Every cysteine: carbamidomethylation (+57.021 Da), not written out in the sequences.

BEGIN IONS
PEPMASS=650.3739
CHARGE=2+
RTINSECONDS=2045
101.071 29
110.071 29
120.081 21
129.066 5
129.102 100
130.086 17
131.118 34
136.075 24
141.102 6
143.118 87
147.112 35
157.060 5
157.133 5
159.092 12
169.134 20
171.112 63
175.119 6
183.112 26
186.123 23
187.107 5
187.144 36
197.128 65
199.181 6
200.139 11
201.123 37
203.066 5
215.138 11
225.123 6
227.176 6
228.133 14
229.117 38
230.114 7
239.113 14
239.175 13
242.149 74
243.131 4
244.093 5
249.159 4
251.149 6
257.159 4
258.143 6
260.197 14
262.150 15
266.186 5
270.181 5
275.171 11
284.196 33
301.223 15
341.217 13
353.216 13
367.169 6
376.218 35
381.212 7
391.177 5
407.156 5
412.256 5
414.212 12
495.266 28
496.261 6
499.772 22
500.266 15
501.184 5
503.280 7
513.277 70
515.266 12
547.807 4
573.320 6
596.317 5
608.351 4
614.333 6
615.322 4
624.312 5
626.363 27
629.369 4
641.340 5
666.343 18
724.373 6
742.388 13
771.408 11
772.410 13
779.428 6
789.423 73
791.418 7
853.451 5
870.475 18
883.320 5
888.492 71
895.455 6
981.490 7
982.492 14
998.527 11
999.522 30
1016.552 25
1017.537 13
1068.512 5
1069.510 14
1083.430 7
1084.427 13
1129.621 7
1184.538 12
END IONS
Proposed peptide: GLLQVYIHTQK
P(correct): 99%
Modified residues: none
Molecular formula: C60H98N16O16
Calculated mass: 1298.7347 Da
Cleavages seen: 9 of 10
Protein match: Ribosomal RNA small subunit methyltransferase NEP1 (EMG1, Q92979)
Protein positions: 104-114
Protein's organism: Homo sapiens
Observed mass: 1298.733 Da
Identified fragments: {"147.11": "y1+", "275.17": "y2+", "376.22": "y3+", "513.28": "y4+", "626.36": "y5+", "789.42": "y6+", "888.49": "y7+", "1016.55": "y8+", "171.11": "b2+", "284.20": "b3+", "412.26": "b4+", "129.10": "y1-H2O+", "130.09": "y1-NH3+", "257.16": "y2-H2O+", "258.14": "y2-NH3+", "495.27": "y4-H2O+", "608.35": "y5-H2O+", "771.41": "y6-H2O+", "870.48": "y7-H2O+", "999.52": "y8-NH3+", "499.77": "y8-H2O++", "500.27": "y8-NH3++", "266.19": "b3-H2O+", "143.12": "a2+", "199.18": "internal-LL-CO", "200.14": "internal-QV-CO", "227.18": "internal-LL", "228.13": "internal-QV", "230.11": "internal-TQ", "239.11": "internal-HT", "242.15": "internal-LQ", "251.15": "internal-IH", "341.22": "internal-LQV", "367.17": "internal-HTQ", "414.21": "internal-YIH", "101.07": "immonium Q", "110.07": "immonium H", "136.08": "immonium Y"}
Probably mixed in: LDSSDIYNELK/2 at m/z 648.82, with b2+ 229.12, y2+ 260.20, y4+ 503.28, y5+ 666.34, y6+ 779.43, y8+ 981.49, y9+ 1068.51

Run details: Taxonomy: Homo sapiens. Conditions of this sample: run type: fraction series; strain: MHCC97H; material: cells; health: hepatocellular carcinoma; method: Q Exactive, data-dependent LC-MS/MS. Which fragmentation method? HCD.